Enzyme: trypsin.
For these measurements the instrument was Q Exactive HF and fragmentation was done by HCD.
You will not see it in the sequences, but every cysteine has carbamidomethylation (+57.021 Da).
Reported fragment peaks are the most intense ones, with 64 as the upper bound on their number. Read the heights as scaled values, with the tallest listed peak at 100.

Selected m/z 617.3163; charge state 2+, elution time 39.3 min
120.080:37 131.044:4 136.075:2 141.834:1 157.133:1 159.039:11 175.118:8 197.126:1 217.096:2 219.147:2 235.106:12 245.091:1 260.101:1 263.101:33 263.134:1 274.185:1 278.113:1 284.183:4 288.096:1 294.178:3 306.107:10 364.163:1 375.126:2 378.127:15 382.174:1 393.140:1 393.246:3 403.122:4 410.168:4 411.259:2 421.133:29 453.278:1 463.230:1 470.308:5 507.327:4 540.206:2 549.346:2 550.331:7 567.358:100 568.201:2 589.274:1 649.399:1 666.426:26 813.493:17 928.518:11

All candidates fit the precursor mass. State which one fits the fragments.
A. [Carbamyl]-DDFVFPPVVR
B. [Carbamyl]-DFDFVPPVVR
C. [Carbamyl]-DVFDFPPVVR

B, i.e. [Carbamyl]-DFDFVPPVVR. Ion types: b and y; matched: 8 for A, 12 for B and 6 for C.

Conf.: 0.90
Ions assigned: {"y1 +R": 175.118, "y2 +V": 274.185, "y4 +PV": 470.308, "y5 +P": 567.358, "y5(2+)": 284.183, "y6 +V": 666.426, "y7 +F": 813.493, "y8 +D": 928.518, "b1 +[Carbamyl]-D": 159.039, "b2 +F": 306.107, "b3 +D": 421.133, "b4 +F": 568.201, "y4-NH3": 453.278, "y5-NH3": 550.331, "y6-NH3": 649.399, "b2-H2O": 288.096, "b3-H2O": 403.122, "a1": 131.044, "a2": 278.113, "a3": 393.140, "a4": 540.206, "int(VP)": 197.126, "int(FD-CO)": 235.106, "int(FD)": 263.101, "int(VPP)": 294.178, "int(VPPV)": 393.246, "int(FDF)": 410.168, "imm(F)": 120.080}